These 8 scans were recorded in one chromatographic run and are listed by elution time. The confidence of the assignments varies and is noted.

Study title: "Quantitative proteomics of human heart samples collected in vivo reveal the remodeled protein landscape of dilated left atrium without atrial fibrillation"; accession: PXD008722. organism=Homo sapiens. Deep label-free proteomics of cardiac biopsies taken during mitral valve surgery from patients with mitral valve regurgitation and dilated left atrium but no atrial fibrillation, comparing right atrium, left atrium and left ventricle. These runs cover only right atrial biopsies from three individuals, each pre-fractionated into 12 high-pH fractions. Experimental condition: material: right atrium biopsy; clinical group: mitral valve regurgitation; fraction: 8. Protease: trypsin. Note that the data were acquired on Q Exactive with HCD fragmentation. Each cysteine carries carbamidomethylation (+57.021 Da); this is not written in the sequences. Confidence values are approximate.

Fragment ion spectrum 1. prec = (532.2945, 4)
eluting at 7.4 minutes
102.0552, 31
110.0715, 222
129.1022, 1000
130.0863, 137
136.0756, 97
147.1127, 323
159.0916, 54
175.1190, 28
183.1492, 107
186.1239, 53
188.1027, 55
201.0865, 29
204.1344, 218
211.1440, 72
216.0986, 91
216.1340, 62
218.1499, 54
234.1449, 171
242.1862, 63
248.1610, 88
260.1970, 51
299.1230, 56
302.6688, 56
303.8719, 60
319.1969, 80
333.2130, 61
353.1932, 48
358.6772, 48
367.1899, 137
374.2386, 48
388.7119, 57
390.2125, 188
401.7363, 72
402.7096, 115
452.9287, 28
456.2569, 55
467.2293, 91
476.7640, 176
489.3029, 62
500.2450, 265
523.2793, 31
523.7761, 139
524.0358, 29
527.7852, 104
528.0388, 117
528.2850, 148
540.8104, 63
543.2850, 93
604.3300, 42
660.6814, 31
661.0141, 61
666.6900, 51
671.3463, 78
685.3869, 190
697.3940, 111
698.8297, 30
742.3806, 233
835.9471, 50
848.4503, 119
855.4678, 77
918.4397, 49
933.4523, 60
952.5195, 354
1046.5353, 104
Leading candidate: KKGH[Oxidation]HEAEIKPLAQSHATK
Assignment confidence: doubtful, 25%
Lower-ranked matches: KKGHH[Oxidation]EAEIKPLAQSHATK [doubtful, 25%]; KKGH[Oxidation]HEAELKPLAQSHATK [doubtful, 20%]
Identified fragments under the best match:
129.1022  b2²⁺
952.5195  y9
147.1127  y1
742.3806  y7
110.0715  Imm-H
476.7640  y9²⁺
528.2850  parent-NH3⁴⁺ M+1
523.7761  b9²⁺
130.0863  y1-NH3
367.1899  b6²⁺
528.0388  parent-NH3⁴⁺
402.7096  b7²⁺
697.3940  y13²⁺
183.1492  PL-CO internal
527.7852  parent-H2O⁴⁺
1046.5353  b9
543.2850  y5
467.2293  b8²⁺
216.0986  QS internal
248.1610  y2
319.1969  y3
671.3463  y6
855.4678  y8
211.1440  PL internal
242.1862  IK internal
540.8104  y10²⁺
661.0141  b18³⁺ M+1
933.4523  b8
302.6688  b5²⁺
456.2569  y4
188.1027  QS-CO internal
186.1239  KG internal
666.6900  y18³⁺
835.9471  b15²⁺
358.6772  b6-NH3²⁺
604.3300  b5
102.0552  Imm-E
660.6814  b18³⁺
201.0865  EA internal

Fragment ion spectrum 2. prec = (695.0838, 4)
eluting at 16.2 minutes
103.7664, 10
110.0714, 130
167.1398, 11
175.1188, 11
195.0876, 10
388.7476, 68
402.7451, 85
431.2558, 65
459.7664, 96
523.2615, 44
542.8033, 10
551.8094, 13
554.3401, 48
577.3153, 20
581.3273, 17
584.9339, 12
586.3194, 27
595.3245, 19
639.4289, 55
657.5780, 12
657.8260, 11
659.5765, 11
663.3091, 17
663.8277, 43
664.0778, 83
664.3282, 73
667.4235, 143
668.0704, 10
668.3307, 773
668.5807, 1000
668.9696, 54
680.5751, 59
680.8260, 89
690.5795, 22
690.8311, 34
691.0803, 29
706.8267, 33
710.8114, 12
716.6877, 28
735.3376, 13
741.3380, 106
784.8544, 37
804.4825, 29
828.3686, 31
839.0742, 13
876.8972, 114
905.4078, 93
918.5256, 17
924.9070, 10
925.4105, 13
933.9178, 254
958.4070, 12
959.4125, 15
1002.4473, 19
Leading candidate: RVLGQLHGGP[Oxidation]SSCSATGTNRSDQYGR
Assignment confidence: doubtful, 30%
Identified fragments:
667.4235  b6
110.0714  Imm-H
459.7664  b9²⁺
402.7451  b7²⁺
431.2558  b8²⁺
639.4289  a6
554.3401  b5
523.2615  y4
690.8311  parent-NH3⁴⁺
706.8267  y13²⁺
691.0803  parent-NH3⁴⁺ M+1
804.4825  b7
690.5795  parent-H2O⁴⁺
663.3091  y12²⁺
918.5256  b9
175.1188  y1

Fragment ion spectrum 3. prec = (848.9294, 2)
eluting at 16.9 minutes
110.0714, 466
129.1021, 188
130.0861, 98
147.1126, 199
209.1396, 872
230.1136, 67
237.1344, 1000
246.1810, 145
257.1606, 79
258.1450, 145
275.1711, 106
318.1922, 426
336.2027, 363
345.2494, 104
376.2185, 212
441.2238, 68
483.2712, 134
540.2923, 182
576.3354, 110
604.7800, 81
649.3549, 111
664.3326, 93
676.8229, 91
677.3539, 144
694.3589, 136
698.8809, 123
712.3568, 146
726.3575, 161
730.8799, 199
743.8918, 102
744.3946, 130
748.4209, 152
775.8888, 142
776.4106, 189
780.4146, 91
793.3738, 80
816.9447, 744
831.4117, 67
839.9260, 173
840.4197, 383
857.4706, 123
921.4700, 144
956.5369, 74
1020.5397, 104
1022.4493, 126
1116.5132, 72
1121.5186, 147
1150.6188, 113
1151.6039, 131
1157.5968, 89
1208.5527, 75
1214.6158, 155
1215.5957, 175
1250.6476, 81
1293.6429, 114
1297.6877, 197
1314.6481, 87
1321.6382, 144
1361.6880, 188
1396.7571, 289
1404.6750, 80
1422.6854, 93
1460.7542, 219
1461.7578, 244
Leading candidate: N[Deamidated]KNRESYEVSLTQK
Assignment confidence: leaning, 75%
Lower-ranked matches: NKN[Deamidated]RESYEVSLTQK [doubtful, 15%]
The doubt is over which residue is modified.
Identified fragments under the best match:
840.4197  parent-NH3²⁺
376.2185  y3
147.1126  y1
129.1021  y1-H2O
839.9260  parent-H2O²⁺
1121.5186  b9
258.1450  y2-NH3
1321.6382  b11
1022.4493  b8
1293.6429  a11
576.3354  y5
275.1711  y2
130.0861  y1-NH3
1422.6854  b12
604.7800  b10²⁺
1404.6750  b12-H2O
257.1606  y2-H2O
1208.5527  b10

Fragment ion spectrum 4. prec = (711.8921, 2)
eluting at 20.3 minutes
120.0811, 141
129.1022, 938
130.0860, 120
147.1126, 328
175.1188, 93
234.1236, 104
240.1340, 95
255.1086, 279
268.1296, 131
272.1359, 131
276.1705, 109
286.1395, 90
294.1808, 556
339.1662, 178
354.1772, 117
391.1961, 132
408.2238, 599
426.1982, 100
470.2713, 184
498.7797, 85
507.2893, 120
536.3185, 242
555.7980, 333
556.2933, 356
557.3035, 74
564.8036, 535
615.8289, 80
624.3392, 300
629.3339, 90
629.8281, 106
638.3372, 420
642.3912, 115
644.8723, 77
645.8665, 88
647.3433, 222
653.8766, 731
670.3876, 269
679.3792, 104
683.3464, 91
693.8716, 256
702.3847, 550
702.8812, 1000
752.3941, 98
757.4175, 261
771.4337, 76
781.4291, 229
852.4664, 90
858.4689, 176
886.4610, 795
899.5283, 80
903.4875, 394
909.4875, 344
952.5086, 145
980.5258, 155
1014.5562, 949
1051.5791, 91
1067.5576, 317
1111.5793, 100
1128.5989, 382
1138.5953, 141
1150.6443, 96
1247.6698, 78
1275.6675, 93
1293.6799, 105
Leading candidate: DRVVSLSEKNFK selected as M+1
Assignment confidence: confident, 99%
Identified fragments:
702.8812  parent-NH3²⁺
1014.5562  b9
129.1022  y1-H2O
886.4610  b8
653.8766  y11²⁺
408.2238  y3
294.1808  y2
702.3847  parent-H2O²⁺
564.8036  b10²⁺
638.3372  b11²⁺
1128.5989  b10
556.2933  b10-NH3²⁺
555.7980  b10-H2O²⁺
147.1126  y1
255.1086  b2-NH3
670.3876  b6
757.4175  b7
536.3185  y4
470.2713  b4
858.4689  a8
952.5086  y8
120.0811  Imm-F
391.1961  y3-NH3
272.1359  b2
130.0860  y1-NH3
354.1772  b3-NH3
642.3912  a6
276.1705  y2-H2O
629.8281  b11-NH3²⁺
1111.5793  b10-NH3
752.3941  y6
1150.6443  y10
1275.6675  b11
1051.5791  y9
629.3339  b11-H2O²⁺
498.7797  b9-H2O²⁺
1247.6698  a11
644.8723  y11-H2O²⁺
557.3035  b5

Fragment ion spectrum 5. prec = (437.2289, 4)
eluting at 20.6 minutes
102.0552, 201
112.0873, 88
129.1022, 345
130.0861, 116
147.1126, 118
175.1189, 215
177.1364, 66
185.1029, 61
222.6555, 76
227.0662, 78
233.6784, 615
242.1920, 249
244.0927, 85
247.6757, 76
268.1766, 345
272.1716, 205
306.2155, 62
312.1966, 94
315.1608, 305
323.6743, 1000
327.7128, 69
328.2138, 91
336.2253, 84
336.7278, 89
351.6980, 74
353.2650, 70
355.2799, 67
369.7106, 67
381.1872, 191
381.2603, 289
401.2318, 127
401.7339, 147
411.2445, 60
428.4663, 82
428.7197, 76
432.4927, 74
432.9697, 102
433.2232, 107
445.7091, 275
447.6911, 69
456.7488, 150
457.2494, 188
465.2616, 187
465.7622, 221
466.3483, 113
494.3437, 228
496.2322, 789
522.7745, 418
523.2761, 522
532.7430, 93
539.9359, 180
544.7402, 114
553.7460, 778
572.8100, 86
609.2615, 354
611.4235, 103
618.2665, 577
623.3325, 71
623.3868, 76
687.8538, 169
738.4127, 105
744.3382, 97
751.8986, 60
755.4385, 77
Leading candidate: KRLIEDTEDW[Dioxidation]RPR
Assignment confidence: fairly confident, 90%
Identified fragments:
323.6743  y4²⁺
496.2322  y7²⁺
553.7460  y8²⁺
618.2665  y9²⁺
609.2615  y9-H2O²⁺
268.1766  b2-NH3
315.1608  y4-NH3²⁺
381.2603  b3-NH3
445.7091  y6²⁺
494.3437  b4-NH3
175.1189  y1
272.1716  y2
102.0552  Imm-E
381.1872  y5²⁺
539.9359  y12³⁺
544.7402  y8-H2O²⁺
433.2232  parent-NH3⁴⁺ M+1
738.4127  b6-NH3
432.9697  parent-NH3⁴⁺
744.3382  y5-NH3
312.1966  b5-NH3²⁺
112.0873  Imm-R-NH3
755.4385  b6
247.6757  b4-NH3²⁺
623.3868  b5-NH3
369.7106  b6-NH3²⁺
411.2445  y3-NH3

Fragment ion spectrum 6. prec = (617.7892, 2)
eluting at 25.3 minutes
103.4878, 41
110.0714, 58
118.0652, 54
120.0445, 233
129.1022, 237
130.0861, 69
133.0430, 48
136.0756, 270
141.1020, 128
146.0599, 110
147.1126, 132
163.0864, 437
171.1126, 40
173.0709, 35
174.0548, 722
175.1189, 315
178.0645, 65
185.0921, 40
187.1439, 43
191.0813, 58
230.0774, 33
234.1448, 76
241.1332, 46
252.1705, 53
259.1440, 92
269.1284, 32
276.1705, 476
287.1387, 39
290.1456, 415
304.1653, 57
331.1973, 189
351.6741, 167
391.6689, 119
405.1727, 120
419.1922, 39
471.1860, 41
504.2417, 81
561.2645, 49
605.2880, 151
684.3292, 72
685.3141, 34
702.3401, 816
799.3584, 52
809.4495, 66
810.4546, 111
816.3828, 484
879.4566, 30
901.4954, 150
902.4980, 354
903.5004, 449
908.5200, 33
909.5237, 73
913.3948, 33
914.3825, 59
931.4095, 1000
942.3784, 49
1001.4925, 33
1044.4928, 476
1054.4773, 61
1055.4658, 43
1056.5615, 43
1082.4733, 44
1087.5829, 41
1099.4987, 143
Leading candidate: W[Trp->Kynurenin]IDNPTVDDR
Assignment confidence: fairly confident, 90%
Identified fragments:
931.4095  y8
702.3401  y6
816.3828  y7
276.1705  a2
1044.4928  y9
163.0864  a1
290.1456  y2
175.1189  y1
351.6741  y6²⁺
605.2880  y5
405.1727  y3
504.2417  y4
684.3292  y6-H2O
914.3825  y8-NH3
304.1653  b2
799.3584  y7-NH3
419.1922  b3
685.3141  y6-NH3
913.3948  y8-H2O
230.0774  DN internal

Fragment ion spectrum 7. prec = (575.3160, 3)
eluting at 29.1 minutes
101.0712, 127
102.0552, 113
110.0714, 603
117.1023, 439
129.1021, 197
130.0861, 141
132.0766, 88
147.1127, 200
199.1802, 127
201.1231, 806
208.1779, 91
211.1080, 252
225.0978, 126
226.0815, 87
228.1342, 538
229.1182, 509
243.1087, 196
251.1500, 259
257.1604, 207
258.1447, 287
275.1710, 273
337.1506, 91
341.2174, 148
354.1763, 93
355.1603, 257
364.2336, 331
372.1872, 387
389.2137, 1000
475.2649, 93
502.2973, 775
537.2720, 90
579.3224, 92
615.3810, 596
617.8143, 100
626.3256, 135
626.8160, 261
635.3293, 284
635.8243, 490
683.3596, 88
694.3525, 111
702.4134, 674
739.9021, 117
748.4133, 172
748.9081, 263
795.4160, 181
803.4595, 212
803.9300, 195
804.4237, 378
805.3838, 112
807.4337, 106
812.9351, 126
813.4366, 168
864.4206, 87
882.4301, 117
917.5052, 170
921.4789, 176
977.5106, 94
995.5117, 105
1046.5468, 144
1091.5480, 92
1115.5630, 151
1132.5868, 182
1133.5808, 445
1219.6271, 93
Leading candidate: VQLLHSQ[Deamidated]NTSLINQK
Assignment confidence: confident, 99%
Identified fragments:
389.2137  y3
201.1231  SL internal
502.2973  y4
702.4134  y6
110.0714  Imm-H
615.3810  y5
228.1342  b2
635.8243  y11²⁺
1133.5808  y10
372.1872  y3-NH3
804.4237  y14-NH3²⁺
364.2336  LLH internal
258.1447  y2-NH3
275.1710  y2
748.9081  y13²⁺
626.8160  y11-H2O²⁺
251.1500  LH internal
211.1080  b2-NH3
803.4595  y7
257.1604  y2-H2O
147.1127  y1
129.1021  y1-H2O
243.1087  NQ internal
803.9300  y14-H2O²⁺
921.4789  b8
917.5052  y8
813.4366  y14²⁺ M+1
1115.5630  y10-H2O
341.2174  b3
1046.5468  y9
130.0861  y1-NH3
101.0712  Imm-Q
812.9351  y14²⁺
225.0978  HS internal
739.9021  y13-H2O²⁺
807.4337  b7
1091.5480  b10-H2O
683.3596  y12-H2O²⁺

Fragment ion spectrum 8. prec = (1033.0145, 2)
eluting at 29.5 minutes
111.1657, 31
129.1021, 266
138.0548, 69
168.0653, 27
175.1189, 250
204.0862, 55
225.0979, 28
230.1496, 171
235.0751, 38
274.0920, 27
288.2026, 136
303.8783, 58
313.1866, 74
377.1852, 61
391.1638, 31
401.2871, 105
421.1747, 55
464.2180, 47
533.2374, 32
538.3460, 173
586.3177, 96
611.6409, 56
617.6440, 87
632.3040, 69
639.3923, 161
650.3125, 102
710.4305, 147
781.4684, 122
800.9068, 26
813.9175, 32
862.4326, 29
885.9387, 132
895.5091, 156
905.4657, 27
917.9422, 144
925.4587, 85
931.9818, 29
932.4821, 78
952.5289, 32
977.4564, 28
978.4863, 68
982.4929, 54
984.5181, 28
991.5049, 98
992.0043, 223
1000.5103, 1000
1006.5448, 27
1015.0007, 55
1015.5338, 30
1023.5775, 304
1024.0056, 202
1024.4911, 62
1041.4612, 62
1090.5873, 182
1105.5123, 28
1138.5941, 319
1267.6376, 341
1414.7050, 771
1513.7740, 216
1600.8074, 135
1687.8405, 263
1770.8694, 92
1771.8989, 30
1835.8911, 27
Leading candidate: TKM[Oxidation]SSVFEDQNAATHLIR selected as M+1
Assignment confidence: confident, 99%
Identified fragments:
1000.5103  parent-CH4SO²⁺
1414.7050  y12
1267.6376  y11
1138.5941  y10
1023.5775  y9
1687.8405  y15
175.1189  y1
1513.7740  y13
1024.0056  parent-NH3²⁺
538.3460  y4
230.1496  b2
639.3923  y5
895.5091  y8
710.4305  y6
917.9422  y16²⁺
288.2026  y2
1600.8074  y14
885.9387  y16-CH4SO²⁺
781.4684  y7
401.2871  y3
650.3125  b6
586.3177  b6-CH4SO
1770.8694  y16-CH4SO
313.1866  b3-CH4SO
632.3040  b6-H2O
1041.4612  b9
377.1852  b3
421.1747  M[Oxidation]SSV internal
464.2180  b4
235.0751  M[Oxidation]S internal
533.2374  b5-H2O
862.4326  b8-CH4SO
977.4564  b9-CH4SO
1105.5123  b10-CH4SO
1006.5448  y9-NH3
800.9068  y14²⁺